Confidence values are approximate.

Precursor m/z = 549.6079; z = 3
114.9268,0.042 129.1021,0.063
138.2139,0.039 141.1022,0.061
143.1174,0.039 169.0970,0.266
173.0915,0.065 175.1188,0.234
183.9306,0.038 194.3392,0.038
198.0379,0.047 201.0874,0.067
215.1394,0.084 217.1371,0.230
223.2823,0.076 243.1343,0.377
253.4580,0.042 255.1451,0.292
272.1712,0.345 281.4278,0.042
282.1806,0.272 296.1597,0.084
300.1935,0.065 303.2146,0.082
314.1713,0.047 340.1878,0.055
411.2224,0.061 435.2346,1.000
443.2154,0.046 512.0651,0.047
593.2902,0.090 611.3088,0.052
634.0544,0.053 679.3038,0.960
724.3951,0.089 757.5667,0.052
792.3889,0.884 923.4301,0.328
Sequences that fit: {"EALEPALMLEDYPR": "99%"}
Calculated monoisotopic mass: 1645.8022 Da
Precursor mass error: -0.2 ppm
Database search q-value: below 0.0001
Taxon: Nitrososphaera viennensis
Observed mass: 1645.802 Da
Peaks accounted for: [(141.1022, "int. PA-28"), (169.0970, "int. PA"), (173.0915, "a2"), (175.1188, "y1"), (201.0874, "b2"), (215.1394, "int. LE-28"), (243.1343, "int. LE"), (255.1451, "y2-17"), (272.1712, "y2"), (282.1806, "int. PAL"), (296.1597, "b3-18"), (314.1713, "b3"), (340.1878, "int. LEP"), (411.2224, "int. ALEP"), (435.2346, "y3"), (443.2154, "b4"), (593.2902, "b6-18"), (611.3088, "b6"), (679.3038, "y5"), (724.3951, "b7"), (792.3889, "y6"), (923.4301, "y7")]

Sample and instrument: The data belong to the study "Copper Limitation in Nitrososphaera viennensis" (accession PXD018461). Organism: Nitrososphaera viennensis EN76. Recorded for this sample: strain: EN76; material: cells; treatment: copper limitation (TETA chelator); time: 13 days; extract: TRIzol protein extract. Proteins were digested with trypsin. Instrument = Q Exactive Plus. Processing: isotope clusters collapsed and converted to charge 1; other peaks left as measured.